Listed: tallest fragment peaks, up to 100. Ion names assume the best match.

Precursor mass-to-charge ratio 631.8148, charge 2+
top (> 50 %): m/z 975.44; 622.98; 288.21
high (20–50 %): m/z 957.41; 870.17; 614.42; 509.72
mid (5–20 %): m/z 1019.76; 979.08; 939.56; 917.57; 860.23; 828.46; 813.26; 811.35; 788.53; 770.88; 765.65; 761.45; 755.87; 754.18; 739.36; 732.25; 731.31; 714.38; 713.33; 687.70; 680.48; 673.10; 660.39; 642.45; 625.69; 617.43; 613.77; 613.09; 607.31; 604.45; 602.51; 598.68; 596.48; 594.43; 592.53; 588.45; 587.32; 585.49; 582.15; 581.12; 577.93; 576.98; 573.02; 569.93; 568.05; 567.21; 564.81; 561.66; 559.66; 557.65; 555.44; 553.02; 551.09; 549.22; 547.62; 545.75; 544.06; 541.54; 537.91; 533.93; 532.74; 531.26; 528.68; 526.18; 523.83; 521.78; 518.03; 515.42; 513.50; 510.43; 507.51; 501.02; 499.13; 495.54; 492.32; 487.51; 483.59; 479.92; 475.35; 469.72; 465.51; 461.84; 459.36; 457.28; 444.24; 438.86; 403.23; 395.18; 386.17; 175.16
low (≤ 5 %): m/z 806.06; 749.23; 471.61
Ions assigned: parent-H2O²⁺ = 622.98; y2 = 288.21; b8 = 975.44; b8-H2O = 957.41; y5 = 660.39; y6 = 788.53; y4 = 531.26; b6-H2O = 714.38; y7 = 917.57; y7²⁺ = 459.36; y1 = 175.16; y3 = 403.23; y5-H2O = 642.45
Rank 1: EDTEKEKDLR (99%)
Mods: none; Mass error: +0.0 ppm; Bond coverage: 7 of 9

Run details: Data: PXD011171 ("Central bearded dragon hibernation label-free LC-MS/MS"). The sample analysed here came from Pogona vitticeps. Digestion protease: trypsin. Instrument for these spectra: Orbitrap Fusion Lumos. Expect fragment mass errors of up to 0.5 m/z.